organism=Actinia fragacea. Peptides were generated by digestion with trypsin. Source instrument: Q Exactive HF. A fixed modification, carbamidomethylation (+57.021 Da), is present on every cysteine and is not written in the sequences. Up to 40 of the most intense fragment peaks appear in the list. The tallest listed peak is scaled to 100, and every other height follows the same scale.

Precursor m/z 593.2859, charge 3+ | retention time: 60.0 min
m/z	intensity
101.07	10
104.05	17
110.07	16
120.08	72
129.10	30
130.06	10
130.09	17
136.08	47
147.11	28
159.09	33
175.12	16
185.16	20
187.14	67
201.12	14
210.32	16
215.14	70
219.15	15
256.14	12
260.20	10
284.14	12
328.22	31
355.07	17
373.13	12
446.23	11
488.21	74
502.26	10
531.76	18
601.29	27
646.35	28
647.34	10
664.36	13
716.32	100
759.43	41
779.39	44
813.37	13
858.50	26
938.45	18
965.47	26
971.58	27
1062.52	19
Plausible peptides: {"RTDDIDPWDQEFLK": 0.99}
PTMs: none; Calculated monoisotopic mass: 1776.8319 Da; Precursor mass error: +2.2 ppm; From protein: S-phase kinase-associated protein 1 (LOC116297636, A0A6P8I1V0); Residues: 80-93; Measured neutral mass: 1776.836 Da
Identified fragments: 101.07 -> imm(Q), 120.08 -> imm(F), 129.10 -> y1-H2O, 130.09 -> y1-NH3, 147.11 -> y1, 159.09 -> imm(W), 256.14 -> int. PW-CO, 260.20 -> y2, 284.14 -> int. PW, 373.13 -> int. DQE, 488.21 -> b4, 531.76 -> y8++, 601.29 -> b5, 646.35 -> y5-H2O, 647.34 -> y5-NH3, 664.36 -> y5, 716.32 -> b6, 779.39 -> y6, 813.37 -> b7, 965.47 -> y7, 1062.52 -> y8
Looks chimeric with: TLLVLSLANNK/2 at m/z 593.36, with 215.14 -> b2, 328.22 -> b3, 446.23 -> y4, 759.43 -> y7, 858.50 -> y8, 971.58 -> y9